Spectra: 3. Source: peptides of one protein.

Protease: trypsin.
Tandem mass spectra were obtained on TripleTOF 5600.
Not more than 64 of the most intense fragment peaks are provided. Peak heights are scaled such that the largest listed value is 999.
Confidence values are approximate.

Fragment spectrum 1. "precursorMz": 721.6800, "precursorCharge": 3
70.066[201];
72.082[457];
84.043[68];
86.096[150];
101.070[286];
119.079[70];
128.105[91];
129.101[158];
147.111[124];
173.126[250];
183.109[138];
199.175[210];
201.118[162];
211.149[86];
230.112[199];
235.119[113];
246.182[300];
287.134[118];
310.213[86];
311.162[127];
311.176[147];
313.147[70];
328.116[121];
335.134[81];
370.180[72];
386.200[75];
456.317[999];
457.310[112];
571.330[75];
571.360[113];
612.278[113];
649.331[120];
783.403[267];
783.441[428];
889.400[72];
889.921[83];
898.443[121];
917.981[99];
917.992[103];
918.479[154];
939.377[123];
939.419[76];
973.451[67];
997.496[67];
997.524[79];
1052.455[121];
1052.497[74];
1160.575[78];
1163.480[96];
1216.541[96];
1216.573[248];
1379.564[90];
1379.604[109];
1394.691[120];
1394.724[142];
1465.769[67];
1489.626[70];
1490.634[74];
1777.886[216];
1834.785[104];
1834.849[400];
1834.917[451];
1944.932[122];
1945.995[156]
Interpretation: VTQGPSQAPHYVDPDDPIVK (very high)
Ions assigned: 456.317 (y4); 72.082 (imm. V); 1834.917 (y17); 783.441 (y7); 246.182 (y2); 101.070 (imm. Q); 173.126 (a2); 1777.886 (y16); 70.066 (imm. P); 230.112 (internal TQ); 201.118 (b2); 129.101 (y1-18); 1945.995 (y18-17); 918.479 (y17^2+ M+1); 86.096 (imm. L/I); 311.176 (b3-18); 183.109 (b2-18); 147.111 (y1); 1944.932 (y18-18); 328.116 (internal DPD); 898.443 (y8); 1394.691 (y12); 649.331 (y11^2+); 287.134 (internal TQG); 571.360 (y5); 612.278 (internal PHYVD); 235.119 (internal PH); 917.981 (y17^2+); 211.149 (internal PI); 310.213 (internal PIV); 997.524 (y9); 1160.575 (y10); 386.200 (b4); 370.180 (internal QGPS); 313.147 (internal PSQ); 84.043 (imm. Q-17); 973.451 (y18-17^2+); 1465.769 (y13)

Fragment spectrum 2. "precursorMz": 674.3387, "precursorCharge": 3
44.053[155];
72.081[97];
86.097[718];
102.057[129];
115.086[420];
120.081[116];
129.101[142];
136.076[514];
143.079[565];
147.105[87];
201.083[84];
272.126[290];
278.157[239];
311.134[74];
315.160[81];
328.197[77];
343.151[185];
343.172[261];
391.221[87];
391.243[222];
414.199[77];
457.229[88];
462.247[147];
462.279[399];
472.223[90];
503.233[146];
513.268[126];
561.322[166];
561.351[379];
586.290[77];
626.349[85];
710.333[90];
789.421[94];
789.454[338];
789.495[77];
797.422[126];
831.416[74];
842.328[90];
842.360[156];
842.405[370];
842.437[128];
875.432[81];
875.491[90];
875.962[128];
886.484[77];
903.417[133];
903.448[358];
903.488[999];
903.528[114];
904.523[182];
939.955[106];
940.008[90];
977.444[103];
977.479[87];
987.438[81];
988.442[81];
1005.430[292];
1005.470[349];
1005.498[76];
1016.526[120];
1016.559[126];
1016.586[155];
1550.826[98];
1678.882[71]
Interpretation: AAEAQKENYLNDLVALMK (very high)
Ions assigned: 903.488 (y8); 86.097 (imm. L/I); 143.079 (b2); 136.076 (imm. Y); 115.086 (a2); 462.279 (y4); 561.351 (y5); 842.405 (b8); 1005.470 (b9); 789.454 (y7); 272.126 (b3); 278.157 (y2); 391.243 (y3); 343.151 (b4); 1016.586 (y9); 503.233 (b9^2+); 129.101 (y1-18); 102.057 (imm. E); 1550.826 (y13); 72.081 (imm. V); 710.333 (b7-18); 875.491 (y15^2+); 940.008 (y16^2+); 977.479 (a9); 987.438 (b9-18); 988.442 (b9-17); 328.197 (internal AQK); 886.484 (y8-17); 831.416 (y14-17^2+); 1678.882 (y14)

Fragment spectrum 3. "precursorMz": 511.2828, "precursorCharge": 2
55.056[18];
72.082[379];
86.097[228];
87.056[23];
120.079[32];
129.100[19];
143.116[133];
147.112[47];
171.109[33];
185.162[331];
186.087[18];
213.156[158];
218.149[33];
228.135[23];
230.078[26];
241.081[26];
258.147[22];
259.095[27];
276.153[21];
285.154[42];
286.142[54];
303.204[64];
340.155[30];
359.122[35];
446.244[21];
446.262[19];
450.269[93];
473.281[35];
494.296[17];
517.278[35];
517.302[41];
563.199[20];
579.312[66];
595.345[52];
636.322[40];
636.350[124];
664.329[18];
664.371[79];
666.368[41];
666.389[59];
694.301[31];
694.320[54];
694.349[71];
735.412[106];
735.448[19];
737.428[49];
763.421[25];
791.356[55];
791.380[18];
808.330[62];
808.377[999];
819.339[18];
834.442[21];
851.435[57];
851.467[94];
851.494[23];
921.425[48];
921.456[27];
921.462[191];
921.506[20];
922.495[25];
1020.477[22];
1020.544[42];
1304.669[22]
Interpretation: GINAATYLAK (very high)
Ions assigned: 86.097 (imm. L/I); 143.116 (a2); 851.467 (y8); 666.389 (y6); 595.345 (y5); 737.428 (y7); 147.112 (y1); 285.154 (b3); 218.149 (y2); 171.109 (b2); 87.056 (imm. N); 834.442 (y8-17); 129.100 (y1-18); 494.296 (y4)
Probably mixed in: VLNDEFGVK (2+, m/z 510.78): 213.156 (b2); 303.204 (y3); 450.269 (y4); 579.312 (y5); 808.377 (y7); 921.462 (y8)

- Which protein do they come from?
  Peptidase V, Metallo peptidase, MEROPS family M20A (Lreu_1291, A5VL24, Limosilactobacillus reuteri).

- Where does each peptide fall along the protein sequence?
  AAEAQKENYLNDLVALMK (7-24), GINAATYLAK (274-283), VTQGPSQAPHYVDPDDPIVK (373-392).

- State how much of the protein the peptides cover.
  The protein has 467 residues and they cover 48 of them (10%).